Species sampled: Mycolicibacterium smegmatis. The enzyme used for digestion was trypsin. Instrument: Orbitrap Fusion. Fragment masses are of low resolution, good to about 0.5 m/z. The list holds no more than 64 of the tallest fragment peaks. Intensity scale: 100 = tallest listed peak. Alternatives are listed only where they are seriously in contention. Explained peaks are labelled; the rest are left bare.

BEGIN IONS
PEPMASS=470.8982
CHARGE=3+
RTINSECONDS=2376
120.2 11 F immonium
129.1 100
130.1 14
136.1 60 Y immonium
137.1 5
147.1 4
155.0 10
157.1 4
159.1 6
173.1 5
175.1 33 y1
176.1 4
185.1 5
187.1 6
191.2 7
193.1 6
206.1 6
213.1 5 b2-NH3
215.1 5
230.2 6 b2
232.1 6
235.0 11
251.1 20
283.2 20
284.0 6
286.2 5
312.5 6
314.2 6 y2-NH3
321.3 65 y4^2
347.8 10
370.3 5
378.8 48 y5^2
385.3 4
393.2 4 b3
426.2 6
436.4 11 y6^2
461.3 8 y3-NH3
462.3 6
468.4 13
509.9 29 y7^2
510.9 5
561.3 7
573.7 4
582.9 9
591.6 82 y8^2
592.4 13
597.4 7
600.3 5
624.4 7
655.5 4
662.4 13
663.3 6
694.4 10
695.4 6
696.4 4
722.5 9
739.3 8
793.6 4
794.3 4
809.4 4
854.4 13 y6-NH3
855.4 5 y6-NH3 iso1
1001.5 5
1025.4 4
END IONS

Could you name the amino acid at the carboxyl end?
Arginine [R].

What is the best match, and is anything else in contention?
- TKYFDDYFRR - confident, 99%

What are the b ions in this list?
b2 and b3.

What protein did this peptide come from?
Putative S-adenosyl-L-methionine-dependent methyltransferase MSMEG_0614/MSMEI_0598 (MSMEG_0614, A0QQ37), residues 81 to 90.

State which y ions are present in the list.
y1, y4, y5, y6, y7 and y8.